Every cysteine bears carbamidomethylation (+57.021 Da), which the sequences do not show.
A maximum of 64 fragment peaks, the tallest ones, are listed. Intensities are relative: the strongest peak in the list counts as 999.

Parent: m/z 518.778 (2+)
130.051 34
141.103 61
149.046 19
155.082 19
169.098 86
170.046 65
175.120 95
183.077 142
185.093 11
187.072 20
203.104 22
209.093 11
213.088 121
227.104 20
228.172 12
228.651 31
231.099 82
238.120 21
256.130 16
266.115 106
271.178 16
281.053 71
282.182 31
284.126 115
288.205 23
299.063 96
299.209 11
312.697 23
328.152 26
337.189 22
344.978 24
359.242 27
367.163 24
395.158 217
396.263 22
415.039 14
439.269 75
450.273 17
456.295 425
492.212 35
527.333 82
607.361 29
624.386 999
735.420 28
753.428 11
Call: (-17.03)-QATEPAPALR
Assignment confidence: 99%
PTMs: cyclisation to pyroglutamate on the N-terminus
Formula: C45H73N13O15
Calculated monoisotopic mass: 1035.5349 Da
Stretches of unproven order: Q1-A2
Interpreted peaks:
130.051 34 ?
141.103 61 int PA-CO
149.046 19 ?
155.082 19 a2
169.098 86 int PA
170.046 65 ?
175.120 95 y1
183.077 142 b2
185.093 11 ?
187.072 20 ?
203.104 22 int TE-CO
209.093 11 int EP-H2O
213.088 121 int TE-H2O
227.104 20 int EP
228.172 12 ?
228.651 31 ?
231.099 82 int TE
238.120 21 ?
256.130 16 a3
266.115 106 b3-H2O
271.178 16 y2-NH3
281.053 71 ?
282.182 31 int PAL
284.126 115 b3
288.205 23 y2
299.063 96 ?
299.209 11 ?
312.697 23 y6^2
328.152 26 int TEP
337.189 22 int PAPA
344.978 24 ?
359.242 27 y3
367.163 24 ?
395.158 217 b4-H2O
396.263 22 ?
415.039 14 ?
439.269 75 y4-NH3
450.273 17 int PAPAL
456.295 425 y4
492.212 35 b5-H2O
527.333 82 y5
607.361 29 y6-NH3
624.386 999 y6
735.420 28 y7-H2O
753.428 11 y7

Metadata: The sample derives from Homo sapiens. Digested with trypsin. The fragmentation method was HCD.